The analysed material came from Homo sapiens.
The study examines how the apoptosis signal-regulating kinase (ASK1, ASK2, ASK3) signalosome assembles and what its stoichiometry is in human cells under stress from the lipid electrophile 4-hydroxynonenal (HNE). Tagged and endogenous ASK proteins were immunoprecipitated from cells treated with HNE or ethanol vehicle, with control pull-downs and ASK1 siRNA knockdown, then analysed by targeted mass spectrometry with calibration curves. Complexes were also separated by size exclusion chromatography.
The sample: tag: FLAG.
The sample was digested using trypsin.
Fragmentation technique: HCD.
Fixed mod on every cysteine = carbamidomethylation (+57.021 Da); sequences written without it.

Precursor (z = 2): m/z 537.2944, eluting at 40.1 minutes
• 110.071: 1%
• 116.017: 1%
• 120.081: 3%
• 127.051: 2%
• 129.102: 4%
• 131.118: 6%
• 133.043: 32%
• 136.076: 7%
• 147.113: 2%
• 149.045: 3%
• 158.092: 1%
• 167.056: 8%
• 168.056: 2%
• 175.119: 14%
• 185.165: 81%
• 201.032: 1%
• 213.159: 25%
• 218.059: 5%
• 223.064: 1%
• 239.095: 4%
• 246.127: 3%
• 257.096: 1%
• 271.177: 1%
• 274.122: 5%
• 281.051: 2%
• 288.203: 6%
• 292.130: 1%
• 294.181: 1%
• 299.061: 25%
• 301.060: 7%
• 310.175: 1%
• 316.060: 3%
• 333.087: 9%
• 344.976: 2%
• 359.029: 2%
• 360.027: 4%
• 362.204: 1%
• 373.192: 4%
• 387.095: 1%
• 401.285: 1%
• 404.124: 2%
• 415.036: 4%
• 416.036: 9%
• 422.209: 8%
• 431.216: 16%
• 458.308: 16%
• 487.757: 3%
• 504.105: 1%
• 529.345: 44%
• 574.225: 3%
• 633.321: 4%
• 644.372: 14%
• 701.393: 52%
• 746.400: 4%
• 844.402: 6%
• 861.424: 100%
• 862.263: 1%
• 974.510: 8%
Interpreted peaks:
- y1 +R, 175.119
- y2 +L, 288.203
- y3 +L, 401.285
- y4 +G, 458.308
- y5 +A, 529.345
- y6 +D, 644.372
- y7 +G, 701.393
- y8 +C, 861.424
- y8 2+, 431.216
- y9 +L, 974.510
- y9 2+, 487.757
- b2 +VL, 213.159
- b3 +C, 373.192
- y1-NH3, 158.092
- y2-NH3, 271.177
- y8-NH3, 844.402
- y8-H2O 2+, 422.209
- a2, 185.165
- internal CG, 218.059
- internal LC-CO, 246.127
- internal LC, 274.122
- internal CGD, 333.087
- internal CGDA, 404.124
- Imm-C(cam), 133.043
First choice: VLCGDAGLLR, probability 0.99
Modified residues: only the fixed ones
Chemical formula: C45H80N14O14S
Monoisotopic mass: 1072.5699 Da
Error: +4.0 ppm
Protein match: Mitogen-activated protein kinase kinase kinase 6 (MAP3K6, O95382)
Residues: 187-196
Species: Homo sapiens
Measured neutral mass: 1072.574 Da